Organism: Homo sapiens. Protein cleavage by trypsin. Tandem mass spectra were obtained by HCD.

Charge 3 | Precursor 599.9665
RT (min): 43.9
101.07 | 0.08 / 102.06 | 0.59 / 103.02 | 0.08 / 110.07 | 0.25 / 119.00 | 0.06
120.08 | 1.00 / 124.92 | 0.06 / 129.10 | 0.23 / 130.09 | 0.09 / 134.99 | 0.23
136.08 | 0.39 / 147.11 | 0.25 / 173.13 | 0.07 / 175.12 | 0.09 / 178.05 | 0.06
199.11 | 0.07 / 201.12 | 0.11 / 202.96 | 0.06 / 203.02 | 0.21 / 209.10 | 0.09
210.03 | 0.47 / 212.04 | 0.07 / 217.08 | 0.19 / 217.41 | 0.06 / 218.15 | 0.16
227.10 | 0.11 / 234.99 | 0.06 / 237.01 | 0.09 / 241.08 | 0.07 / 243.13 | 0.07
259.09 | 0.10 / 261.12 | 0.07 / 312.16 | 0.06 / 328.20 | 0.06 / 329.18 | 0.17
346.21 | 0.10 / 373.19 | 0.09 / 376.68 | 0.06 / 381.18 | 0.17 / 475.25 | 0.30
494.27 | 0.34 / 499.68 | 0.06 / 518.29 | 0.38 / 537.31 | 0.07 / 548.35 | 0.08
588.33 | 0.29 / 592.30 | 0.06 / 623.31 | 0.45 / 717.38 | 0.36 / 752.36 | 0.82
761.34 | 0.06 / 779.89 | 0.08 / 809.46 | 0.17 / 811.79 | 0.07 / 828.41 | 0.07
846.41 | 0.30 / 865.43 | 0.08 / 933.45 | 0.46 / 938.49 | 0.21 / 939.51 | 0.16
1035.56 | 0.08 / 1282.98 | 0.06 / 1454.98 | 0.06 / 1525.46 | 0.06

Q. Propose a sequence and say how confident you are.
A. HATALEELSEQ(deam)LEQAK
Probability: 99%
Could also be: none

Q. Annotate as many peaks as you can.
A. b(7) at 752.36, imm. E at 102.06, y(8) at 933.45, b(6) at 623.31, y(6) at 717.38, b(5) at 494.27, y(4) at 475.25, y(7) at 846.41, y(5) at 588.33, imm. H at 110.07, y(1) at 147.11, y(1)-H2O at 129.10, internal SE at 217.08, b(4) at 381.18, y(3)-NH3 at 329.18, y(2) at 218.15, y(2)-NH3 at 201.12, internal EE at 259.09, y(3) at 346.21, b(2) at 209.10, y(1)-NH3 at 130.09, b(8) at 865.43, imm. Q at 101.07, internal LE at 243.13, y(7)-H2O at 828.41, internal EE-H2O at 241.08, b(7)++ at 376.68, b(6)++ at 312.16, y(3)-H2O at 328.20

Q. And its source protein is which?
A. Myosin-10 (MYH10, P35580), residues 1201 to 1216.

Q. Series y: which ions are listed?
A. y1, y2, y3, y4, y5, y6, y7 and y8.

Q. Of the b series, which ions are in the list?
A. b2, b4, b5, b6, b7 and b8.